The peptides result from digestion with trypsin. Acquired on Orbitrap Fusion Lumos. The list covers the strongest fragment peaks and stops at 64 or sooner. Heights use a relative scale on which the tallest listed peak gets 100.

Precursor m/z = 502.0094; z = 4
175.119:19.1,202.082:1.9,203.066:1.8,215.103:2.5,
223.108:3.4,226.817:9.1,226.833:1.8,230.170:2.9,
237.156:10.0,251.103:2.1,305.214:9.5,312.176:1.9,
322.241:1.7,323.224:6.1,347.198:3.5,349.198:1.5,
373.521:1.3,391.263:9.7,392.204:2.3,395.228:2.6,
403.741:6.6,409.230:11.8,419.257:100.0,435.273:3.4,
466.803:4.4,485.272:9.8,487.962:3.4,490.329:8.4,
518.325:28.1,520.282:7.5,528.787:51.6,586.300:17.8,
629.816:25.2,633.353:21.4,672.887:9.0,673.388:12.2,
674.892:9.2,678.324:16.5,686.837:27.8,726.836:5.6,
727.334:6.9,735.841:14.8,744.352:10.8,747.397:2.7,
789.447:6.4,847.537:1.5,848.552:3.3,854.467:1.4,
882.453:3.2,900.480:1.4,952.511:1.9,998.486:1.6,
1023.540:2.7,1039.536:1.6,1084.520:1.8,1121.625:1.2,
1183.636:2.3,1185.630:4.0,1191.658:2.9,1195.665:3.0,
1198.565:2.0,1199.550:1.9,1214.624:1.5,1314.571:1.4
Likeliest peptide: [TMTpro]-NVDNSDSYLRQPHR
ID confidence: 0.99
Modifications: a TMTpro tag on the N-terminus; Calculated mass: 2004.0098 Da; Precursor error: -0.6 ppm; Bond coverage: 12 of 13; Neutral mass: 2004.008 Da; Order not shown by the fragments: R10-Q11
Annotated peaks: y1 175.119, int(NS) 202.082, int(SD) 203.066, int(VD) 215.103, int(SY-28) 223.108, int(SY) 251.103, intact tag 305.214, y2 312.176, y5^2 347.198, a1 391.263, y3-17 392.204, y6-17^2 395.228, y6^2 403.741, y3 409.230, b1 419.257, y7^2 485.272, a2 490.329, b2 518.325, y8^2 528.787, y9^2 586.300, y10^2 629.816, b3 633.353, y11-17^2 678.324, y11^2 686.837, y12-17^2 735.841, y12^2 744.352, b4 747.397, y6-17 789.447, y7-17 952.511, y8-17 1039.536, b8 1199.550